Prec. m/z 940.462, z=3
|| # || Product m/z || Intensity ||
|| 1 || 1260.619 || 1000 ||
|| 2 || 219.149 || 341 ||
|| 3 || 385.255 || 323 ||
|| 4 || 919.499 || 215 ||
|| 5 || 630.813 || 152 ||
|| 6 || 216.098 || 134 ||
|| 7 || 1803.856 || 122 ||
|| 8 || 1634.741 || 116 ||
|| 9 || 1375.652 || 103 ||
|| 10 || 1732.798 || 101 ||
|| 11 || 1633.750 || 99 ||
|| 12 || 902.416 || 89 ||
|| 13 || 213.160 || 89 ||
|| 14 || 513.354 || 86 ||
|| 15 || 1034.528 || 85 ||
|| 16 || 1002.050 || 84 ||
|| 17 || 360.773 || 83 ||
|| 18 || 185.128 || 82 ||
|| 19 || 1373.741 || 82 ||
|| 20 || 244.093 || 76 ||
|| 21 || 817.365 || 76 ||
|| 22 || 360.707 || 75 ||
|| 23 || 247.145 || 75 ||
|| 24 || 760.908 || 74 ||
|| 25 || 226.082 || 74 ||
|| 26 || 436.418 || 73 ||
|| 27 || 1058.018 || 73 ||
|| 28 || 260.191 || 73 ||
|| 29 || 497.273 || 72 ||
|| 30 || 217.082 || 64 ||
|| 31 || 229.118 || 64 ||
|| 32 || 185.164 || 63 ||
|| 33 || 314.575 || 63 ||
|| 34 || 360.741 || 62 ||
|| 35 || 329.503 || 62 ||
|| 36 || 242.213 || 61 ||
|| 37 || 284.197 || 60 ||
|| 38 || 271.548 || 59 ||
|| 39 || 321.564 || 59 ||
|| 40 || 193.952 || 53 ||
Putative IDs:
1. FVNENTVVIAVEEDPEDENYKPLR - highly likely
Modifications: none; Formula: C124H191N31O44; Intensity explained: 77%; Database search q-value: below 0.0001; Organism: Chlorobaculum tepidum
Explained peaks:
mz,ion
185.128,int IA
185.164,int VI-CO
213.160,int VI
216.098,int NT
219.149,a_2
226.082,int NE-H2O
229.118,int VE
244.093,int NE
247.145,b_2
284.197,int VIA
385.255,y_3
513.354,y_4
630.813,y_10^2+
817.365,y_13^2+
902.416,y_15^2+
919.499,y_7
1034.528,y_8
1058.018,y_18^2+
1260.619,y_10
1375.652,y_11
1633.750,y_13
1634.741,y_13 13C
1732.798,y_14
1803.856,y_15

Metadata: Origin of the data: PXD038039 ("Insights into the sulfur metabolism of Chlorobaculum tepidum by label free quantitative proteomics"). The sample was taken from Chlorobaculum tepidum TLS. Recorded for this sample: material: whole cell lysate; time: 20 hours post incubation. The protein sample was treated with trypsin for digestion. Frag. method: HCD.